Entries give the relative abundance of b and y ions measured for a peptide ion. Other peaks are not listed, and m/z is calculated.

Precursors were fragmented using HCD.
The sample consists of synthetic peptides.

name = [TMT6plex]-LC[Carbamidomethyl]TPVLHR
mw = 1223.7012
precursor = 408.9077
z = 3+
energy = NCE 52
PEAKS
  343.254 [1.000] <b1>
  175.119 [0.840] <y1>
  503.285 [0.410] <b2>
  425.262 [0.200] <y3>
  312.178 [0.170] <y2>
  524.330 [0.080] <y4>
  604.333 [0.050] <b3>
  156.593 [0.020] <y2^2+>
  621.383 [0.020] <y5>
$$$$

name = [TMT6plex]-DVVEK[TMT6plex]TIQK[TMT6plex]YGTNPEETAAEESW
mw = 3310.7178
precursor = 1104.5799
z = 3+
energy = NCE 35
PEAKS
  292.129 [1.000] <y2>
  1082.633 [0.964] <b13^2+>
  205.097 [0.890] <y1>
  345.197 [0.390] <b1>
  946.577 [0.281] <b10^2+>
  1260.202 [0.281] <b16^2+>
  865.045 [0.268] <b9^2+>
  622.387 [0.232] <b7^2+>
  1025.611 [0.232] <b12^2+>
  565.845 [0.220] <b6^2+>
  1195.680 [0.220] <b15^2+>
  444.266 [0.183] <b2>
  543.334 [0.183] <b3>
  1310.725 [0.183] <b17^2+>
  672.377 [0.159] <b4>
  686.416 [0.159] <b8^2+>
  1346.244 [0.159] <b18^2+>
  1381.763 [0.146] <b19^2+>
  515.321 [0.134] <b5^2+>
  975.087 [0.134] <b11^2+>
  421.172 [0.073] <y3>
  1029.635 [0.073] <b5>
  1148.474 [0.061] <y10>
  1371.825 [0.061] <b8>
  1130.682 [0.049] <b6>
  1243.766 [0.049] <b7>
  1510.805 [0.049] <b21^2+>
  550.214 [0.037] <y4>
  621.251 [0.037] <y5>
  692.289 [0.024] <y6>
  1131.159 [0.024] <b14^2+>
  1729.083 [0.024] <b9>
$$$$

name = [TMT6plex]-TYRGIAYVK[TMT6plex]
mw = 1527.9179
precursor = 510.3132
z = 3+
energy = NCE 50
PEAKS
  376.276 [1.000] <y1>
  331.218 [0.776] <b1>
  475.344 [0.506] <y2>
  494.281 [0.400] <b2>
  325.695 [0.247] <b3^2+>
  638.407 [0.200] <y3>
  709.445 [0.177] <y4>
  446.266 [0.129] <b6^2+>
  354.206 [0.106] <b4^2+>
  410.748 [0.082] <b5^2+>
  650.382 [0.071] <b3>
  707.404 [0.071] <b4>
  820.488 [0.071] <b5>
  891.525 [0.059] <b6>
  527.798 [0.035] <b7^2+>
  879.550 [0.035] <y6>
  822.529 [0.024] <y5>
  1054.588 [0.024] <b7>
$$$$

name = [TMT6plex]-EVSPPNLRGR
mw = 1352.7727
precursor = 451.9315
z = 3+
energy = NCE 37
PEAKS
  545.313 [1.000] <b3>
  458.281 [0.500] <b2>
  359.213 [0.393] <b1>
  405.241 [0.274] <y7^2+>
  712.421 [0.155] <y6>
  498.291 [0.143] <y9^2+>
  175.119 [0.131] <y1>
  448.757 [0.119] <y8^2+>
  232.140 [0.107] <y2>
  809.474 [0.107] <y7>
  356.714 [0.060] <y6^2+>
  501.326 [0.060] <y4>
  896.506 [0.060] <y8>
  251.166 [0.048] <y4^2+>
  590.338 [0.036] <b9^2+>
  615.369 [0.036] <y5>
  853.462 [0.036] <b6>
  995.574 [0.024] <y9>
$$$$

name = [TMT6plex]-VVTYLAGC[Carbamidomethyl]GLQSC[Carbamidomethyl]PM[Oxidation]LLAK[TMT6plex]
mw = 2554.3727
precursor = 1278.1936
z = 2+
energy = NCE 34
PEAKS
  805.502 [1.000] <b5>
  876.539 [0.892] <b6>
  692.418 [0.865] <b4>
  376.276 [0.838] <y1>
  329.239 [0.784] <b1>
  447.313 [0.757] <y2>
  428.307 [0.729] <b2>
  529.355 [0.648] <b3>
  917.569 [0.432] <y6>
  560.397 [0.406] <y3>
  933.561 [0.243] <b7>
  1263.697 [0.216] <b10>
  1093.591 [0.189] <b8>
  673.481 [0.162] <y4>
  1150.613 [0.135] <b9>
  1164.632 [0.135] <y8>
  1391.755 [0.135] <b11>
  1077.600 [0.081] <y7>
  1679.848 [0.081] <y13>
  1292.690 [0.054] <y9>
  1462.796 [0.054] <y11>
  1478.787 [0.054] <b12>
  1638.818 [0.054] <b13>
$$$$

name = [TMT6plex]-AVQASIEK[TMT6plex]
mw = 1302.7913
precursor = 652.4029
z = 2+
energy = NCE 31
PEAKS
  904.530 [1.000] <y6>
  301.207 [0.960] <b1>
  400.276 [0.920] <b2>
  1003.599 [0.820] <y7>
  376.276 [0.690] <y1>
  528.334 [0.640] <b3>
  705.434 [0.580] <y4>
  776.472 [0.580] <y5>
  505.318 [0.560] <y2>
  928.530 [0.540] <b7>
  599.371 [0.400] <b4>
  686.403 [0.300] <b5>
  799.488 [0.260] <b6>
  618.402 [0.120] <y3>
$$$$

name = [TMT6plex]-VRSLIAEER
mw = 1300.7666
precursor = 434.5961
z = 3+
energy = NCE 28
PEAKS
  499.813 [1.000] <b7^2+>
  304.162 [0.600] <y2>
  564.335 [0.360] <b8^2+>
  504.241 [0.290] <y4>
  175.119 [0.280] <y1>
  243.174 [0.120] <b2^2+>
  617.325 [0.100] <y5>
  399.774 [0.090] <b5^2+>
  286.690 [0.080] <b3^2+>
  433.204 [0.070] <y3>
  343.232 [0.040] <b4^2+>
  730.409 [0.040] <y6>
  329.239 [0.030] <b1>
  817.441 [0.030] <y7>
  252.624 [0.020] <y4^2+>
  309.166 [0.020] <y5^2+>
  869.577 [0.010] <b6>
$$$$

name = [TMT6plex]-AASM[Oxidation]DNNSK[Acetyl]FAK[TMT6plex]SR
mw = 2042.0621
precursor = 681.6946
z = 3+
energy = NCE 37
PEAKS
  661.873 [1.000] <y9^2+>
  301.207 [0.520] <b1>
  372.244 [0.370] <b2>
  175.119 [0.360] <y1>
  459.276 [0.250] <b3>
  837.514 [0.190] <y5>
  504.314 [0.170] <y6^2+>
  262.151 [0.160] <y2>
  547.830 [0.160] <y7^2+>
  690.446 [0.160] <y4>
  419.261 [0.130] <y5^2+>
  604.851 [0.130] <y8^2+>
  719.386 [0.130] <y10^2+>
  721.339 [0.100] <b5>
  345.727 [0.090] <y4^2+>
  1007.620 [0.080] <y6>
  1094.652 [0.080] <y7>
  619.409 [0.070] <y3>
  310.208 [0.040] <y3^2+>
  606.312 [0.040] <b4>
  1036.457 [0.040] <b8>
  871.938 [0.030] <y13^2+>
  934.982 [0.030] <b13^2+>
  1208.695 [0.030] <y8>
  835.382 [0.020] <b6>
$$$$